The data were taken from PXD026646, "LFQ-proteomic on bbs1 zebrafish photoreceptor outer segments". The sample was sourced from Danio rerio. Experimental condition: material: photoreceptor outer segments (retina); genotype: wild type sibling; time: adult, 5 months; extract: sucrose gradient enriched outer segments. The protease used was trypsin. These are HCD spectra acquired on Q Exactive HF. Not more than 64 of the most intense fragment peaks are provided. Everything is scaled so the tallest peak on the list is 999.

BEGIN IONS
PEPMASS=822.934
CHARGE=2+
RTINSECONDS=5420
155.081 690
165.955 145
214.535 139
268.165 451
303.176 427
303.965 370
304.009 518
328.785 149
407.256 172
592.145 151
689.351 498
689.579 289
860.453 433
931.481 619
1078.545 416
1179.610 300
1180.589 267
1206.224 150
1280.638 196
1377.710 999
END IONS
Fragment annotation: 155.081 (b2), 268.165 (b3), 303.176 (y3), 689.351 (y13++), 860.453 (y8), 931.481 (y9), 1078.545 (y10), 1179.610 (y11), 1280.638 (y12), 1377.710 (y13)
Best match: PGLPTTFATLDIDGAR - 99%
Modifications: none | Monoisotopic mass: 1643.8519 Da | Intensity explained: 68% | Backbone bonds with an ion: 8 of 15 | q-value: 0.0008 | Protein match: Gephyrin (gphna, A0A8M9PE84) | Species: Danio rerio | Precursor neutral mass: 1643.853 Da